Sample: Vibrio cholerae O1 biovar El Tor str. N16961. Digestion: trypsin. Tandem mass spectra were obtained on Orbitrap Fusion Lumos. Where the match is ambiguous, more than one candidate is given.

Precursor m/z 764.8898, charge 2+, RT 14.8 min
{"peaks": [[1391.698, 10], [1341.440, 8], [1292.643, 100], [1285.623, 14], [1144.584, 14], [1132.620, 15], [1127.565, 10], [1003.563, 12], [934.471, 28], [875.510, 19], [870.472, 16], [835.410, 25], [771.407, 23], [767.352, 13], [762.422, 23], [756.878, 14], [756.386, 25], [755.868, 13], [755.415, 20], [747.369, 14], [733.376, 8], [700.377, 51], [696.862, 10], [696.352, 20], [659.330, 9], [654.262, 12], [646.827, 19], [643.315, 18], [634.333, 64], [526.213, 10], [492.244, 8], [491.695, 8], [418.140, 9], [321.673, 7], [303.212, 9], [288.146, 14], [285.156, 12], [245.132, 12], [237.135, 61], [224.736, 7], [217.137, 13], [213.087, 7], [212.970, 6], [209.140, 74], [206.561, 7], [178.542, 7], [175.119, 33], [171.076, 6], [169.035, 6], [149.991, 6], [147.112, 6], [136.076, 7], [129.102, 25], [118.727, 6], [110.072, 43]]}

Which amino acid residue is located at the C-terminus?
That is arginine (R).

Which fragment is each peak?
ion	m/z
Imm-H	110.072
y1	175.119
a2	209.140
b2	237.135
int. C(cam)EQ	418.140
b4	526.213
y5	634.333
y10++	646.827
b5	654.262
y11++	696.352
p-H2O++	755.868
p-NH3++	756.386
y6	762.422
b6	767.352
y7	875.510
y8	1003.563
y9	1132.620
y10	1292.643
y11	1391.698

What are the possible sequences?
HVC(cam)EQLKPNFTR
Reliability: firm

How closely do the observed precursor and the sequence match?
Calc. m/z 764.8881, error +2.2 ppm.

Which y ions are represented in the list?
y1, y5, y6, y7, y8, y9, y10 and y11.